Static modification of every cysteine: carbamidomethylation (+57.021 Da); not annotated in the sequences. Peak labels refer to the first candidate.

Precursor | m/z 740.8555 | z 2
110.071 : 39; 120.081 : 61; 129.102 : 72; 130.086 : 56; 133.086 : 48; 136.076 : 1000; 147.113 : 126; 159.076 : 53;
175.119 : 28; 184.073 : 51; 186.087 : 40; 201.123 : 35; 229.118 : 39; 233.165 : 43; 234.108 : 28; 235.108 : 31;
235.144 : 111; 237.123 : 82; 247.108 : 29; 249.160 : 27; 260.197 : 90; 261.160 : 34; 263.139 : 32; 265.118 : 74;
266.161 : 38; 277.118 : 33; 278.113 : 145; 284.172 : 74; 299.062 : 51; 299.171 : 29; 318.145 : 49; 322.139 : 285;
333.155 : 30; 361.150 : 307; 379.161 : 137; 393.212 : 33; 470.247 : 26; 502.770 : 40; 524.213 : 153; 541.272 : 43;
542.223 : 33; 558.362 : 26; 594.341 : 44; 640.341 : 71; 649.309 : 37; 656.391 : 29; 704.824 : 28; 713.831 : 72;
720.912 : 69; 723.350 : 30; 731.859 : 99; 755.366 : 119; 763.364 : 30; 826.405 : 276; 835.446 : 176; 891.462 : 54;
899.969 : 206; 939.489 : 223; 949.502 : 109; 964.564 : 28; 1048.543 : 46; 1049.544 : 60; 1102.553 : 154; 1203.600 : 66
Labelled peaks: y_1 +K = 147.113; y_2 +H = 284.172; y_4 +QE = 541.272; y_5 +V = 640.341; y_6 +D = 755.366; y_7 +A = 826.405; y_8 +L = 939.489; y_8²⁺ = 470.247; y_9 +Y = 1102.553; y_10 +T = 1203.600; b_2 +[+43.0058]-AY = 278.113; b_3 +T = 379.161; b_4 +Y = 542.223; y_1-H2O = 129.102; y_1-NH3 = 130.086; y_2-H2O = 266.161; b_3-H2O = 361.150; b_4-H2O = 524.213; int. YT-CO = 237.123; int. YT-H2O = 247.108; int. YT = 265.118; immonium H = 110.071; immonium Y = 136.076
Candidates:
1. [+43.0058]-AYTYLADVQEHK: 0.85
PTMs: carbamylation on the N-terminus; Calculated mass: 1479.6994 Da; Share of listed intensity explained: 58%; Bonds covered: 9 of 11; From protein: 60s ribosomal protein l17 l23 (A0A0F7SFQ5); Organism: Phaffia rhodozyma; Observed mass: 1479.696 Da; Residues whose order the peaks leave open: A1-Y2, Q9-E10

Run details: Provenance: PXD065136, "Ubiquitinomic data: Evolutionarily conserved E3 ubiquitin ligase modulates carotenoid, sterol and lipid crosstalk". Source organism: Phaffia rhodozyma. Proteins were extracted from 12 h cultures in urea buffer, alkylated with iodoacetamide, digested with trypsin and desalted on C18. K-ε-GG peptides were enriched by antibody. Analysis used nanoLC C18 on a Q Exactive HF-X in positive mode, DDA top20 with HCD. Experimental condition: strain: CBS 6938; genotype: wild type; material: cells; time: 12 h culture; extract: K-ε-GG ubiquitin remnant peptide enrichment. The digestion used trypsin. Instrument: Q Exactive HF-X; fragmentation: HCD.